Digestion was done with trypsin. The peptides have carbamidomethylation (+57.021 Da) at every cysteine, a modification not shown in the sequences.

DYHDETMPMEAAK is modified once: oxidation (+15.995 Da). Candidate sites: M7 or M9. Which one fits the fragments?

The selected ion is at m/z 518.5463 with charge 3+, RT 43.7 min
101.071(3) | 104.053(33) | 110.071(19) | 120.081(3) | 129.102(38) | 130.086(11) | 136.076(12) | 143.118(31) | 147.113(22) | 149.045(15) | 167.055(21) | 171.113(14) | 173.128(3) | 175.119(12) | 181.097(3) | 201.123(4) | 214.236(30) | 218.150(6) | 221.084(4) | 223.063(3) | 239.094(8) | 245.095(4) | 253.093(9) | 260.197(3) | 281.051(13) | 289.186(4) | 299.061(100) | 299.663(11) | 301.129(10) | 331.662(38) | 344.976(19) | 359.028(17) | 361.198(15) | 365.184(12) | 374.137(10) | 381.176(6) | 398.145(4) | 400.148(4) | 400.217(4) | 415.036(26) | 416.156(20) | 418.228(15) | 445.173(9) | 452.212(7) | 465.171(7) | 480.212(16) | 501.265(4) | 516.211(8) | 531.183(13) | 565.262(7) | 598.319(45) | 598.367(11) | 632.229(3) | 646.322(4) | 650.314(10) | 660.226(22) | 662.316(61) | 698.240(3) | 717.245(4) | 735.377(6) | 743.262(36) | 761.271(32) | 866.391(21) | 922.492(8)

M9 bears the modification, and the peptide is DYHDETMPM[+15.9949]EAAK. A modification at M9 accounts for y6^2 at 331.662, y5 at 565.262 and y6 at 662.316, whereas one at M7 does not.

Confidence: 99%
Annotation:
- imm(M), 104.053
- imm(H), 110.071
- y1-H2O, 129.102
- y1-NH3, 130.086
- imm(Y), 136.076
- y1, 147.113
- y2-NH3, 201.123
- y2, 218.150
- y3, 289.186
- y6-CH4SO^2, 299.663
- y6^2, 331.662
- int(PM[+15.9949]E), 374.137
- b3-H2O, 398.145
- y4-H2O, 400.217
- b3, 416.156
- y4, 418.228
- int(PM[+15.9949]EA), 445.173
- y5-CH4SO, 501.265
- int(PM[+15.9949]EAA), 516.211
- b4, 531.183
- y5, 565.262
- y6-CH4SO, 598.319
- a5, 632.229
- b5, 660.226
- y6, 662.316
- b6-H2O, 743.262
- b6, 761.271